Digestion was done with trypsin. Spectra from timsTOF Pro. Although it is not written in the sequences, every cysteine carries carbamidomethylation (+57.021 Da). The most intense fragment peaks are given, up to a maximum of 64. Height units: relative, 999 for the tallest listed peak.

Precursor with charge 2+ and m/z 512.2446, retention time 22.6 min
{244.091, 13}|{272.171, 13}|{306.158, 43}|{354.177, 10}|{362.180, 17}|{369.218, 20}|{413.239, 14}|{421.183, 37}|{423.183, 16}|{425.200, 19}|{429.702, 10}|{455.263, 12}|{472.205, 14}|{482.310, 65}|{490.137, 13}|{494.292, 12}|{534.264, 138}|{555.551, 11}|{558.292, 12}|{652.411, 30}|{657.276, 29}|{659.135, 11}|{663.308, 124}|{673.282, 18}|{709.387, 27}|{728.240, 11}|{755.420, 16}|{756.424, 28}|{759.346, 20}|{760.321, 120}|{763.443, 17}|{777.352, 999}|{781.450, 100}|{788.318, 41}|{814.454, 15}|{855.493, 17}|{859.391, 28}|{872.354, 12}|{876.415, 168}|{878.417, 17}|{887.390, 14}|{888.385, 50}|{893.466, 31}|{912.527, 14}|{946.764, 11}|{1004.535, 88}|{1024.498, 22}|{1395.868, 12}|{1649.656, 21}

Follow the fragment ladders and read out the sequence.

A neutral mass of 1022.475 Da follows from the precursor at m/z 512.2446 with charge 2+.

y-ion ladder, read starting at the C-terminus, from H2O plus a proton (19.018):
y2 306.158: +287.140 = a gap that may be M + R, or T + W (this step gives no order)
y3 421.183: +115.025 = D
y4 534.264: +113.081 = L/I
y5 663.308: +129.044 = E
y6 777.352: +114.044 = N
y7 876.415: +99.063 = V
Delta mass, final y ion to intact peptide (MH+): 147.07 = F

What the steps support is FVNELD[gap 287.140]; they leave the rest open. I and L are not distinguished.

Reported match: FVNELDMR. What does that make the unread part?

MR weighs 287.142, for the gap of 287.140.
The whole peptide comes to 1022.486 Da, against 1022.475 measured.

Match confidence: 99%
Marked peaks: 244.091: internal NE, 306.158: y2, 421.183: y3, 429.702: y7-18^2, 534.264: y4, 663.308: y5, 759.346: y6-18, 760.321: y6-17, 777.352: y6, 859.391: y7-17, 876.415: y7